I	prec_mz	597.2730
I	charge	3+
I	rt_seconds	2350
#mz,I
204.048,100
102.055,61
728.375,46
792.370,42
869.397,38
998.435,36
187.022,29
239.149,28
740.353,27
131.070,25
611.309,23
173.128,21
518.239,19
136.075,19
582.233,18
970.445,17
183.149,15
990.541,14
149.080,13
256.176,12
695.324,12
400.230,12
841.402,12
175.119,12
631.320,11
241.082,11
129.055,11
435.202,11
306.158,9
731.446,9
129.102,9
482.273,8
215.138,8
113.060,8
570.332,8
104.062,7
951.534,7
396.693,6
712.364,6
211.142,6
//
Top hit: VRPEEEEEPLM[Oxidation]EMR (confidence 0.70) / VRPEEEEEPLMEM[Oxidation]R (confidence 0.25)
Labelled peaks, assuming the first:
y1: 175.119
y2: 306.158
y3: 435.202
y4: 582.233
y5: 695.324
y6: 792.370
y6^2: 396.693
b2: 256.176
b4: 482.273
b5: 611.309
b6: 740.353
b7: 869.397
b8: 998.435
y4-64: 518.239
y5-64: 631.320
y6-64: 728.375
b2-17: 239.149
a6: 712.364
a7: 841.402
a8: 970.445
immonium E: 102.055

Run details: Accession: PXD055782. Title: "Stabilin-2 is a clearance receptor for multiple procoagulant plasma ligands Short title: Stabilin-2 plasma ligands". The sample was prepared from Homo sapiens. The sample: material: cultured cells incubated with human plasma; treatment: human plasma and biotin (TurboID proximity labeling); extract: streptavidin pull-down of biotinylated proteins. Protein cleavage by trypsin. The instrument in this experiment was Q Exactive; ions were fragmented by HCD.